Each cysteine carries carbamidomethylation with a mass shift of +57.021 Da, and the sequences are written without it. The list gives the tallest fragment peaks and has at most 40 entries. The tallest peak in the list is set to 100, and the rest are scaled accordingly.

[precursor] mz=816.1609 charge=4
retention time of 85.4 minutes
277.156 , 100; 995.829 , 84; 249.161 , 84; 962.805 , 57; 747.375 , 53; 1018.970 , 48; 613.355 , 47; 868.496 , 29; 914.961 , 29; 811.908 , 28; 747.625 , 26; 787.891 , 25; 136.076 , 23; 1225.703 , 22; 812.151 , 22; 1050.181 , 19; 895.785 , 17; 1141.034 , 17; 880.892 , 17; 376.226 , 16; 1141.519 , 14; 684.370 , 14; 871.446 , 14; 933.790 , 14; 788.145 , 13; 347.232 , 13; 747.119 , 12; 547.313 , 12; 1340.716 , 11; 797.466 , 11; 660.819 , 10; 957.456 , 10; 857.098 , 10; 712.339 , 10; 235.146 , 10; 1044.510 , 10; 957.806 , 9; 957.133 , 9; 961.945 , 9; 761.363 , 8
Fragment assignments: {"136.08": "immonium Y", "249.16": "a2", "277.16": "b2", "347.23": "y3", "376.23": "b3", "547.31": "y5", "613.36": "y11(2+)", "660.82": "b12(2+)", "684.37": "y6", "787.89": "y29(4+)", "788.15": "y29(4+) 13C", "797.47": "y7", "811.91": "prec-NH3(4+)", "868.50": "y8", "871.45": "y16(2+)", "914.96": "y17(2+)", "933.79": "y26(3+)", "962.81": "y27(3+)", "995.83": "y28(3+)", "1018.97": "b19(2+)", "1050.18": "y29(3+)", "1141.03": "b21(2+)", "1225.70": "y11", "1340.72": "y12"}
Best hit: IYVSDDGKAHFSISNSAEDPFIAIHAESKL (prob. 99%)
Calculated monoisotopic mass: 3260.5990 Da
Intensity explained: 75%
Bonds covered: 15 of 29
Order not shown by the fragments: D5-S12, N15-E18, P20-F21, A26-E27, S28-L30

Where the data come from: Source species: Homo sapiens. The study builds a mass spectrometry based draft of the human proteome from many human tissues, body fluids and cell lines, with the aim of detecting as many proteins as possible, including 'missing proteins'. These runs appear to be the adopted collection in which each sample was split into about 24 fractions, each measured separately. Fragment ions were generated by HCD.